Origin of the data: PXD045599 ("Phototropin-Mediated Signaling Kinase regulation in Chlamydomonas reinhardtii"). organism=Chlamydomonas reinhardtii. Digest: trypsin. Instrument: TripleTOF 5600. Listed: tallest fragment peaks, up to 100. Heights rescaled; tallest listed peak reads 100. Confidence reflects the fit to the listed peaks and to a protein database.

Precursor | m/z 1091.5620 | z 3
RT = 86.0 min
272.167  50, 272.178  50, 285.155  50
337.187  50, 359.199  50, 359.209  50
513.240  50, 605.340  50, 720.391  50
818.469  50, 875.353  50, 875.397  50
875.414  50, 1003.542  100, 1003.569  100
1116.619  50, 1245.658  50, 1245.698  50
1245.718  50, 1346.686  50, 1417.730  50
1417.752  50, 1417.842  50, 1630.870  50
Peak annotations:
y2	272.167
y3	359.199
y5	605.340
y9	1003.542
y10	1116.619
y11	1245.658
y12	1346.686
y13	1417.752
y16	1630.870
internal NAV	285.155
Assignment: AAEYMTHAPLGSLNSVGGVATEINAVNFVSPR (probable)
Modified residues: none; Calculated monoisotopic mass: 3271.6296 Da; Precursor error: +10.6 ppm; Intensity explained: 42%; Bond coverage: 9 of 31; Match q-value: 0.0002; Protein match: Photosystem II CP43 reaction center protein (psbC, P10898); Position in protein: 380-411; Protein's organism: Chlamydomonas reinhardtii; Neutral mass: 3271.664 Da; Order not shown by the fragments: A1-V16, G17-V19, N24-N27, F28-V29, P31-R32